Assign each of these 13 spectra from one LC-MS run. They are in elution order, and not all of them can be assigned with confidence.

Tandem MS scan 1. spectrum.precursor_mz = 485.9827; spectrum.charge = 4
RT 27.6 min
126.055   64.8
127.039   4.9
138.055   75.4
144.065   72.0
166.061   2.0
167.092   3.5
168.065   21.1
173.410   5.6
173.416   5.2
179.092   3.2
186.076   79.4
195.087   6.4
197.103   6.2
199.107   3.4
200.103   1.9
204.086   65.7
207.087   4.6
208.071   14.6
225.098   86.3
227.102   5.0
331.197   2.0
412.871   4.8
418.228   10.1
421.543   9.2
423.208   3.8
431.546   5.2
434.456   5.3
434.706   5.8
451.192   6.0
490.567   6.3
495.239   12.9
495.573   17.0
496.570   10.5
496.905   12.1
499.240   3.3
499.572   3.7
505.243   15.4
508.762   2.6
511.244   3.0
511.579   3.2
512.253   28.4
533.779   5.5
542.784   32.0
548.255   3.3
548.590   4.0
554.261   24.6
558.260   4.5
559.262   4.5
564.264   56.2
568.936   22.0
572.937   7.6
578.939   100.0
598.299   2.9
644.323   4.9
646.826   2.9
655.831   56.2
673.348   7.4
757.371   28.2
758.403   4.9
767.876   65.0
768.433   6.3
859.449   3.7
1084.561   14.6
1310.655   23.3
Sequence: SHPEPQTPKDSPSK with O-linked sugar of composition HexNAc2 (+406.159 Da) (unlocalised) (prob. 0.90)
Peak assignments:
225.10 b2
186.08 ox HexNAc-H2O
138.06 ox HexNAc fragment
144.07 ox HexNAc fragment
204.09 ox HexNAc
767.88 Y0^2+
655.83 y12^2+
542.78 y10^2+
512.25 Y0^3+
1310.66 y12
168.07 ox HexNAc-2H2O
1084.56 y10
418.23 y4
197.10 a2
451.19 b4
533.78 y10-H2O^2+
227.10 int. PE
644.32 y6-NH3
758.40 y7
207.09 b2-H2O
559.26 b10^2+
859.45 y8
199.11 int. TP
598.30 y11-H2O^2+
646.83 y12-H2O^2+
331.20 y3

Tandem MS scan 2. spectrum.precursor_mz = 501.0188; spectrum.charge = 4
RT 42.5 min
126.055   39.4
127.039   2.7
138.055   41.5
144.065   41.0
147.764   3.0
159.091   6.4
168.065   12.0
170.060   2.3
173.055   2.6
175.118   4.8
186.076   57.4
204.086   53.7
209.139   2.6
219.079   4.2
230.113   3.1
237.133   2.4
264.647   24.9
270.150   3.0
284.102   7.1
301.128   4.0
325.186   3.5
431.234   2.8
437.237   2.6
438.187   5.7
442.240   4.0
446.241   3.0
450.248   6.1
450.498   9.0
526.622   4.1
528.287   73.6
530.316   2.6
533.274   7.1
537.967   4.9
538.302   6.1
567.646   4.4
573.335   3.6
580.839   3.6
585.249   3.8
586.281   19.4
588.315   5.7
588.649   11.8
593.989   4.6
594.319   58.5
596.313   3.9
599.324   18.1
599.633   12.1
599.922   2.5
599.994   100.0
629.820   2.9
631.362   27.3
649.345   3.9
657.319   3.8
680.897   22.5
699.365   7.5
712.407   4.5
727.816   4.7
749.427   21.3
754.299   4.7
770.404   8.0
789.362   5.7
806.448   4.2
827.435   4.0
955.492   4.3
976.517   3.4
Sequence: WNHVTTTTKRPVTTR with O-linked sugar of composition HexNAc1 (+203.079 Da) (unlocalised) (prob. 0.90)
Peak assignments:
599.99 Y0^3+
186.08 ox HexNAc-H2O
204.09 ox HexNAc
138.06 ox HexNAc fragment
144.07 ox HexNAc fragment
631.36 y11^2+
680.90 y12^2+
749.43 y13^2+
168.07 ox HexNAc-2H2O
450.50 Y0^4+ iso1
284.10 b2-NH3
159.09 imm. W
538.30 y14^3+ iso1
450.25 Y0^4+
438.19 b3
537.97 y14^3+
175.12 y1
712.41 y6-NH3
806.45 y14^2+
301.13 b2
580.84 y10^2+
573.34 y5
209.14 int. HV-CO
530.32 y9^2+
237.13 int. HV

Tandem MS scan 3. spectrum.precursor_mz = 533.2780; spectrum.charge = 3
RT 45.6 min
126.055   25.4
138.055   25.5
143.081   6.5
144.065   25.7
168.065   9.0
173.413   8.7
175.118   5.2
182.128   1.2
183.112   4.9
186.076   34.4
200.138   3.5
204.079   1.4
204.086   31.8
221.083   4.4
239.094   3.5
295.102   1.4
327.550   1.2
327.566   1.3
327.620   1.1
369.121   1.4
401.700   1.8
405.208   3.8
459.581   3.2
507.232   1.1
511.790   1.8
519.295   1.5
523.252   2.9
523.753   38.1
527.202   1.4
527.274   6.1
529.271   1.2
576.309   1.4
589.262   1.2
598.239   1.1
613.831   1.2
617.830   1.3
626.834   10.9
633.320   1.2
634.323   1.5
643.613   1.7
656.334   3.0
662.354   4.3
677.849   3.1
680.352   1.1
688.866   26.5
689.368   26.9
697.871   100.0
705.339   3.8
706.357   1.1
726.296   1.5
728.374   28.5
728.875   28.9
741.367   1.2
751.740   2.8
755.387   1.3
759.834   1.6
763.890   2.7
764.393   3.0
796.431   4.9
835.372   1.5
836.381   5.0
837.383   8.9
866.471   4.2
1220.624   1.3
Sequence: AATERPLGPPTER, carrying O-linked sugar of composition HexNAc1 (+203.079 Da) at an undetermined site (prob. 0.90)
Peak assignments:
697.87 Y0^2+
186.08 ox HexNAc-H2O
204.09 ox HexNAc
144.07 ox HexNAc fragment
138.06 ox HexNAc fragment
626.83 y11^2+
168.07 ox HexNAc-2H2O
143.08 b2
175.12 y1
796.43 b8
662.35 y12^2+
866.47 y8
405.21 y3
656.33 y6
511.79 y9^2+
576.31 y10^2+
617.83 y11-H2O^2+
1220.62 b12
529.27 b5

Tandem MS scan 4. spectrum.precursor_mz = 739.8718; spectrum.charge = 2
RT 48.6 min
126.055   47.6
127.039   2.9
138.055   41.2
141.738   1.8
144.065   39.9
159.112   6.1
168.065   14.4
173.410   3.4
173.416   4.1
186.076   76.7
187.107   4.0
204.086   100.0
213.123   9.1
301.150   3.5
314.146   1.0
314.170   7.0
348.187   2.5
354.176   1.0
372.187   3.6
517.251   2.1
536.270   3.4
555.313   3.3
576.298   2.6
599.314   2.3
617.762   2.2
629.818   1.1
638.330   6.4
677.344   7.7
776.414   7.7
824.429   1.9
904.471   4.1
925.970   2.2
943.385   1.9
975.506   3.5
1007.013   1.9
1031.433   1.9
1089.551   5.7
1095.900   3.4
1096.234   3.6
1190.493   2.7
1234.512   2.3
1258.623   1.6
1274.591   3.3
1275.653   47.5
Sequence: SVNAQVTDINSK and O-linked sugar of composition HexNAc1 (+203.079 Da), position not fixed by the fragments (prob. 0.90)
Peak assignments:
204.09 ox HexNAc
186.08 ox HexNAc-H2O
1275.65 Y0
138.06 ox HexNAc fragment
144.07 ox HexNAc fragment
168.07 ox HexNAc-2H2O
677.34 y6
776.41 y7
638.33 Y0^2+
159.11 a2
1089.55 y10
904.47 y8
187.11 b2
372.19 b4
975.51 y9
301.15 b3
536.27 y10-H2O^2+
576.30 y5
348.19 y3
599.31 b6
314.15 int. NAQ
354.18 b4-H2O

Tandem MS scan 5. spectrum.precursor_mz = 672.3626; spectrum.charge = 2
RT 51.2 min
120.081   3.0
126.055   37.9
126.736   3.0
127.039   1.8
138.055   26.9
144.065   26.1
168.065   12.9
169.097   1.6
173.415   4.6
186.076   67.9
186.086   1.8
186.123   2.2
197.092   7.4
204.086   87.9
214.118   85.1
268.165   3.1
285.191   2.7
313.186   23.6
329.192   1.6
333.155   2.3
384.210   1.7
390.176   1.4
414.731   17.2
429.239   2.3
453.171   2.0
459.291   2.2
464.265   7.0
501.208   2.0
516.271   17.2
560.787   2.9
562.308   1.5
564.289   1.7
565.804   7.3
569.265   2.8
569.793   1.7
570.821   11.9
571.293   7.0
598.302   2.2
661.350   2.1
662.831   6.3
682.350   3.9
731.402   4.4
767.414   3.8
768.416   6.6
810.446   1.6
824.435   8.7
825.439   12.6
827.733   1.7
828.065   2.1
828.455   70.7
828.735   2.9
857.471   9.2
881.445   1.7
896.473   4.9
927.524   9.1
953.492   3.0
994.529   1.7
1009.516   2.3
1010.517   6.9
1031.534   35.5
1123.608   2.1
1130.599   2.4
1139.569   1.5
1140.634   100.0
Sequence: VNVPGS(O-HexNAc1)QAQLK (prob. 0.90)
Error: +1.0 ppm | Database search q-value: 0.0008 | Order taken from the database: V1-N2, G5-Q7, A8-Q9
Peak assignments:
1140.63 Y0
204.09 ox HexNAc
214.12 b2
828.46 y8
186.08 ox HexNAc-H2O
138.06 ox HexNAc fragment
144.07 ox HexNAc fragment
313.19 b3
414.73 y8^2+
168.07 ox HexNAc-2H2O
570.82 Y0^2+
927.52 y9
197.09 b2-NH3
464.27 y9^2+
731.40 y7
682.35 b7
569.27 int. PGSQAQ
285.19 a3
459.29 y4
186.12 a2
994.53 b10
881.45 b9
810.45 y8-H2O

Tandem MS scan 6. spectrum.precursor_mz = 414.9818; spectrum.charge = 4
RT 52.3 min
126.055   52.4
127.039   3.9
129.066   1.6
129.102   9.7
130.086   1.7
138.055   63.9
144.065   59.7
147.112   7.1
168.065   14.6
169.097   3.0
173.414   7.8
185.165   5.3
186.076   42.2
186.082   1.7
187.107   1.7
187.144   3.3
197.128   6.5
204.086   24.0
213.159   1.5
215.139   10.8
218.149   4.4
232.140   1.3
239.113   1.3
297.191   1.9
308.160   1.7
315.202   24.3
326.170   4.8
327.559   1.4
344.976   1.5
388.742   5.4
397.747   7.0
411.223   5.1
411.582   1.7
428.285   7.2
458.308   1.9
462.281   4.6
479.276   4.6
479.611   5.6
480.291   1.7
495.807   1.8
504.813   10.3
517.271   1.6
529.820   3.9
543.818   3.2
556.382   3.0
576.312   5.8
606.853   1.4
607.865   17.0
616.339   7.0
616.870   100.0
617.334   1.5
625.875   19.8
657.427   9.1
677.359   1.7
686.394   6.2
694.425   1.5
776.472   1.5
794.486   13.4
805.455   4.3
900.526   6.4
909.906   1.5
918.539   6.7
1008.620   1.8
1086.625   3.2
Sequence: EITIHTKLPAK with O-linked sugar of composition HexNAc2 (+406.159 Da); the site is not settled (prob. 0.90)
Peak assignments:
138.06 ox HexNAc fragment
144.07 ox HexNAc fragment
186.08 ox HexNAc-H2O
315.20 y3
204.09 ox HexNAc
625.88 Y0^2+
168.07 ox HexNAc-2H2O
794.49 y7
215.14 a2
504.81 y9^2+
129.10 y1-H2O
657.43 y6
428.29 y4
147.11 y1
397.75 y7^2+
918.54 b8-H2O
576.31 b5-H2O
388.74 y7-H2O^2+
326.17 b3-H2O
218.15 y2
805.46 b7-H2O
543.82 b10-H2O^2+
1086.63 b10-H2O
556.38 y5
169.10 int. PA
297.19 y3-H2O
495.81 y9-H2O^2+
1008.62 y9
130.09 y1-NH3
677.36 b6-H2O
480.29 int. IHTK
776.47 y7-H2O
239.11 int. HT

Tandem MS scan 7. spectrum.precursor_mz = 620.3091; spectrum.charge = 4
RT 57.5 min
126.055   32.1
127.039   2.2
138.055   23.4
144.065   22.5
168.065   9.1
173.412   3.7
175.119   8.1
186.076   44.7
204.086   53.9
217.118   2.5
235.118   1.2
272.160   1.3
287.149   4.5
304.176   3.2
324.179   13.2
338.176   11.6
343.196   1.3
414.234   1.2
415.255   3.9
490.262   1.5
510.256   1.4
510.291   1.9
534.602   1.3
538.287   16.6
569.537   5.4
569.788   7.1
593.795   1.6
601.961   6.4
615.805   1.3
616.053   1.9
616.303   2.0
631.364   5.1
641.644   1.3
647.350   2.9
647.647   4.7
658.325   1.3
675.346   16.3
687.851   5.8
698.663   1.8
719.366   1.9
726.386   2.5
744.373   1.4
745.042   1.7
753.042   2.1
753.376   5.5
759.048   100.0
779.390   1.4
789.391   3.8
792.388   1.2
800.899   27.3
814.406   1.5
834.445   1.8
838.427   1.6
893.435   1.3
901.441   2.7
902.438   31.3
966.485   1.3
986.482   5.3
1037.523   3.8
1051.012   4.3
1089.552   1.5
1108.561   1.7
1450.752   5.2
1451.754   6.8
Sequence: FRPHHPEERPTTAAGTSLDR + O-linked sugar of composition HexNAc1 (+203.079 Da) (site open) (prob. 0.90)
Peak assignments:
759.05 Y0^3+
204.09 ox HexNAc
186.08 ox HexNAc-H2O
800.90 y15^2+
138.06 ox HexNAc fragment
144.07 ox HexNAc fragment
538.29 b4
675.35 b5
338.18 b5^2+
168.07 ox HexNAc-2H2O
175.12 y1
569.79 Y0^4+ iso1
687.85 y13^2+
569.54 Y0^4+
986.48 y18^2+
287.15 b2-NH3
1051.01 b19^2+
304.18 b2
647.35 a5
901.44 b7
510.29 a4
719.37 y7
593.80 b9^2+
814.41 b14^2+
1089.55 y11
490.26 y4
893.44 b16^2+
658.33 b5-NH3
792.39 y15-NH3^2+
235.12 int. PH

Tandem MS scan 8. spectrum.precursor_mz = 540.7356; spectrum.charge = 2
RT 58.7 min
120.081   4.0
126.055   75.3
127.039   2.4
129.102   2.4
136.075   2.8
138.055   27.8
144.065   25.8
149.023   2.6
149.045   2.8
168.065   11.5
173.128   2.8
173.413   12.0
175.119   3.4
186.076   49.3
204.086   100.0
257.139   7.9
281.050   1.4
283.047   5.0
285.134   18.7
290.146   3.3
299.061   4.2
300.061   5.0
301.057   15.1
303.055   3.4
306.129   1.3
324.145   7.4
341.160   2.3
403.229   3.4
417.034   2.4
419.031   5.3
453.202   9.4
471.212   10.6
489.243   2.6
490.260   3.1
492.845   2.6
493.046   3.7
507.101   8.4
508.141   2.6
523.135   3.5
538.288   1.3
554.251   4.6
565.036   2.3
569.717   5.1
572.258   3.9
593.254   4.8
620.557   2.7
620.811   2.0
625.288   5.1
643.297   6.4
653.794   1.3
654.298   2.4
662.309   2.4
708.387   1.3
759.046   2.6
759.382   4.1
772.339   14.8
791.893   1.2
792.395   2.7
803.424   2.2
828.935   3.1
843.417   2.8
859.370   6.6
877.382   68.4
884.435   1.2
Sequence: HFWTAES with O-linked sugar of composition HexNAc1 (+203.079 Da); the site is not settled (prob. 0.90)
Peak assignments:
204.09 ox HexNAc
877.38 Y0
186.08 ox HexNAc-H2O
138.06 ox HexNAc fragment
144.07 ox HexNAc fragment
285.13 b2
772.34 b6
168.07 ox HexNAc-2H2O
471.21 b3
453.20 b3-H2O
257.14 a2
643.30 b5
625.29 b5-H2O
593.25 y5
554.25 b4-H2O
120.08 imm. F
572.26 b4
306.13 y3

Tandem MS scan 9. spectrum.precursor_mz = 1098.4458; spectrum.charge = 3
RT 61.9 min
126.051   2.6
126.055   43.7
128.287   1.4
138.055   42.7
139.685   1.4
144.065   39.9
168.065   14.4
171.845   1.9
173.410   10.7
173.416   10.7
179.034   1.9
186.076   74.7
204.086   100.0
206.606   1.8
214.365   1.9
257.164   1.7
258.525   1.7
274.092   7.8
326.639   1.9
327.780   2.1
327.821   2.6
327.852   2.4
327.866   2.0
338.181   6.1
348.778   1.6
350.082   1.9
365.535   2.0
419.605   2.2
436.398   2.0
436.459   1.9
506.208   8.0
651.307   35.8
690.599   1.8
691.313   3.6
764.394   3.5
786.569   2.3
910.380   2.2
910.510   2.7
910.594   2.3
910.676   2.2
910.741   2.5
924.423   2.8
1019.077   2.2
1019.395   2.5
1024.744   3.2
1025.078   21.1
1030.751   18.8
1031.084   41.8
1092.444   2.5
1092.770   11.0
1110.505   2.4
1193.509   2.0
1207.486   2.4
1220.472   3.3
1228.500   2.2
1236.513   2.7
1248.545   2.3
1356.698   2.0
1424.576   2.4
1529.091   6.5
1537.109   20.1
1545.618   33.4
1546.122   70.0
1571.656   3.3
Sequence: not identified

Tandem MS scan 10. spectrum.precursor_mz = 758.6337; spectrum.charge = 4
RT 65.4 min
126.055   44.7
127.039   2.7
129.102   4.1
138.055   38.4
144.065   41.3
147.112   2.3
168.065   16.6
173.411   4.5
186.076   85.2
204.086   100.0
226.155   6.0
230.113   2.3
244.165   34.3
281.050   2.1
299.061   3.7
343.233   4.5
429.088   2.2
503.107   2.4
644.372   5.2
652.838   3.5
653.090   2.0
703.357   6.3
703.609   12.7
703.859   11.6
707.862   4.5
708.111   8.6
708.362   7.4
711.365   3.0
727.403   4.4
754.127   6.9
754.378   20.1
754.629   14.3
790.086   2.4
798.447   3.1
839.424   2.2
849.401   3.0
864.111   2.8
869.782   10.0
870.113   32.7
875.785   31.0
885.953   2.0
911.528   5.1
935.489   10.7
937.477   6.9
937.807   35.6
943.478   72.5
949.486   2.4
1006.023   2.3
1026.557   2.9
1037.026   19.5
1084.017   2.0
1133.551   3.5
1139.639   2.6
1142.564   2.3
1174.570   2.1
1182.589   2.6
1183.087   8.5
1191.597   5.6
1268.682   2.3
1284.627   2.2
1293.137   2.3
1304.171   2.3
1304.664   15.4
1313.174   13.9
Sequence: QETQKIQSNDGKELDINNQVVPK, carrying O-linked sugar of composition HexNAc2 (+406.159 Da) at an undetermined site (prob. 0.90)
Peak assignments:
204.09 ox HexNAc
186.08 ox HexNAc-H2O
943.48 b8
144.07 ox HexNAc fragment
138.06 ox HexNAc fragment
244.17 y2
875.79 Y0^3+
168.07 ox HexNAc-2H2O
1313.17 Y0^2+
708.11 Y1^4+ iso1
1183.09 b21-NH3^2+
708.36 Y1^4+ iso2
226.16 y2-H2O
1191.60 b21^2+
911.53 y8
707.86 Y1^4+
343.23 y3
727.40 y13^2+
129.10 y1-H2O
1133.55 b20-NH3^2+
798.45 y7
849.40 b15-NH3^2+
711.37 b6-NH3
1026.56 y9
1182.59 b21-H2O^2+
1139.64 y10
949.49 y17^2+
790.09 y21^3+
1268.68 y11
147.11 y1
1006.02 y18^2+
230.11 a2
839.42 b7-NH3
1084.02 b19-NH3^2+

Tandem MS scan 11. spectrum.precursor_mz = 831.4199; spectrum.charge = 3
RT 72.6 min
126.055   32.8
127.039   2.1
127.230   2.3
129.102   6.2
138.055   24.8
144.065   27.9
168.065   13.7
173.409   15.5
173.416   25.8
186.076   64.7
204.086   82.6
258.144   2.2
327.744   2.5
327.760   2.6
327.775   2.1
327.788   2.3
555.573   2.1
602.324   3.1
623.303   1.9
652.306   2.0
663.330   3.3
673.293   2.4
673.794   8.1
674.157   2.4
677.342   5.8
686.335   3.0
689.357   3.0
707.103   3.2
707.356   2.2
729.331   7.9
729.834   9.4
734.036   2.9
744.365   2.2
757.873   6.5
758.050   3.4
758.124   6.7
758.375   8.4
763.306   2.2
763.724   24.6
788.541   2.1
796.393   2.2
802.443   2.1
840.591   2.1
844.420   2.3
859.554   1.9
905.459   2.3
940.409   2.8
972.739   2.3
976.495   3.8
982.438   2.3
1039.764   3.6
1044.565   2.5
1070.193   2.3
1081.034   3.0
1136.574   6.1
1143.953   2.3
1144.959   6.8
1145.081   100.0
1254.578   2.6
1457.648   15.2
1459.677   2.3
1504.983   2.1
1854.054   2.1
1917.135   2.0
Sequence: none found

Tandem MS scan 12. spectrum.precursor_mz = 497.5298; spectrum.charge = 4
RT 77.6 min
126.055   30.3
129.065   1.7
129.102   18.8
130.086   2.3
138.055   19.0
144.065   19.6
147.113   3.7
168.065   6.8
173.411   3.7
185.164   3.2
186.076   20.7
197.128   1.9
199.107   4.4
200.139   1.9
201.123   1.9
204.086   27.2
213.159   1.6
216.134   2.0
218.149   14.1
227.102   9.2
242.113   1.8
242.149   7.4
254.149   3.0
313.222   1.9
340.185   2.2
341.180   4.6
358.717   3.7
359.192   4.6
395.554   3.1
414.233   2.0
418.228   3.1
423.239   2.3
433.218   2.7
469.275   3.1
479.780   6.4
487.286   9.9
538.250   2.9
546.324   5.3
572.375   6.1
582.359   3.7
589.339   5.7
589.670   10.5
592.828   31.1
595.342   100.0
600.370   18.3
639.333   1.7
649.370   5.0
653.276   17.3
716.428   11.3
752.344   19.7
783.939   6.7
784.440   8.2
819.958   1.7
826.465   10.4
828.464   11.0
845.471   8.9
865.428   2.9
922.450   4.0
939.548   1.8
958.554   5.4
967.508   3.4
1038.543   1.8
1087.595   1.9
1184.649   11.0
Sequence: KSATVIPEIEGIKAEAK + O-linked sugar of composition HexNAc1 (+203.079 Da) (site open) (prob. 0.90)
Peak assignments:
595.34 Y0^3+
592.83 y11^2+
204.09 ox HexNAc
186.08 ox HexNAc-H2O
144.07 ox HexNAc fragment
138.06 ox HexNAc fragment
129.10 y1-H2O
600.37 b6
218.15 y2
716.43 y7
1184.65 y11
828.46 y16^2+
826.47 b8
487.29 b5
227.10 int. PE
845.47 y8
784.44 b15^2+ iso1
168.07 ox HexNAc-2H2O
783.94 b15^2+
479.78 y9^2+
572.38 a6
958.55 y9
546.32 y5
649.37 y12^2+
359.19 int. SATV
199.11 b2-NH3
582.36 b6-H2O
358.72 y7^2+
147.11 y1
185.16 int. VI-CO
395.55 y11^3+
469.28 b5-H2O
418.23 y4
130.09 y1-NH3
423.24 y8^2+
340.19 int. IPE
414.23 y8-H2O^2+
216.13 b2
1087.60 y10
313.22 int. IKA
201.12 y2-NH3
200.14 y2-H2O
939.55 b9
639.33 int. PEIEGI
213.16 int. VI

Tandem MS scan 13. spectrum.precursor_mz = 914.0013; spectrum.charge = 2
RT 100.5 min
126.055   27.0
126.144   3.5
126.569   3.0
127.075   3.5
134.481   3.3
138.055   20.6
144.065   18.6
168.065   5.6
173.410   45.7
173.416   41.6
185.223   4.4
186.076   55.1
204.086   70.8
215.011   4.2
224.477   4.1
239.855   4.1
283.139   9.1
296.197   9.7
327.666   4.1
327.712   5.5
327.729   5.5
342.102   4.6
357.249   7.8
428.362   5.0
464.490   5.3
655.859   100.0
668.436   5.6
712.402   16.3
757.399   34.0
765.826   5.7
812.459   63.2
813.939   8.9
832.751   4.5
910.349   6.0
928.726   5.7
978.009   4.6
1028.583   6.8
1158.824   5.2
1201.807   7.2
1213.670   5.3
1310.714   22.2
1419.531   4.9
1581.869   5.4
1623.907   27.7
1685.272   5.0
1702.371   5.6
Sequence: ISLPGQMAGTPITPLK, carrying O-linked sugar of composition HexNAc1 (+203.079 Da) at an undetermined site (prob. 0.90)
Peak assignments:
655.86 y13^2+
204.09 ox HexNAc
812.46 Y0^2+
186.08 ox HexNAc-H2O
1623.91 Y0
1310.71 y13
138.06 ox HexNAc fragment
144.07 ox HexNAc fragment
712.40 y14^2+
296.20 b3-H2O
283.14 int. PGQ
357.25 y3
1028.58 y10
168.07 ox HexNAc-2H2O
668.44 y6
1213.67 y12

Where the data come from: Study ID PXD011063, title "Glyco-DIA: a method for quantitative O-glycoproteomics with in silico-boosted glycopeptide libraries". Derived from Homo sapiens. Conditions of this sample: material: cells; extract: tryptic digest, VVA lectin enrichment (Tn glycopeptides). Digest: trypsin. Instrument: Orbitrap Fusion; fragmentation: HCD.